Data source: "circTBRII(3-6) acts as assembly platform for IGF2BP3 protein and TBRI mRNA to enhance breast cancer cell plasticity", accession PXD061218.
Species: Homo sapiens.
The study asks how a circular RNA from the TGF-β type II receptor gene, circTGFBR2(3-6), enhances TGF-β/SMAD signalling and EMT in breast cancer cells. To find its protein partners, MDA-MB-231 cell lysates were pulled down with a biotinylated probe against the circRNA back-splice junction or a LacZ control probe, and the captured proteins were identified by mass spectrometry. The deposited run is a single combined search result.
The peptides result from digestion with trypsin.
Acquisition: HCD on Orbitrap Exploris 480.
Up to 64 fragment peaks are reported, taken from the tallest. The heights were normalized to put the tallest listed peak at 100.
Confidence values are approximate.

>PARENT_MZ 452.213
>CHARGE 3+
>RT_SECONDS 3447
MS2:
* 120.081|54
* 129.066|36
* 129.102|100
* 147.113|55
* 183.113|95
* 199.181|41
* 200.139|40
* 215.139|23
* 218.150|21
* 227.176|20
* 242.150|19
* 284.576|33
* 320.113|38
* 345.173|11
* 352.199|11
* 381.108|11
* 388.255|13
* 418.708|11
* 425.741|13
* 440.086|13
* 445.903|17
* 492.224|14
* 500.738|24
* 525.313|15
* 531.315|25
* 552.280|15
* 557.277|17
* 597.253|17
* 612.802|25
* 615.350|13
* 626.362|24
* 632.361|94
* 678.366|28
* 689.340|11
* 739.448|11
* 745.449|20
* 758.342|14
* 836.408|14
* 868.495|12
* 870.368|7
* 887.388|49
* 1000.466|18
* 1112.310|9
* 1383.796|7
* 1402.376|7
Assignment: SGNIM(ox)FHSFGNK, 90%
Mods: oxidation on M5
Theoretical neutral mass: 1353.6136 Da
Explained intensity: 25%
Protein match: Acetyl-CoA carboxylase 2 (ACACB, O00763)
Stretches of unproven order: S1-I4, S8-N11
Labelled peaks: {"120.081": "imm(F)", "129.102": "y1-H2O", "147.113": "y1", "345.173": "y6++", "418.708": "y7++", "492.224": "y8++", "552.280": "y5", "689.340": "y6", "836.408": "y7"}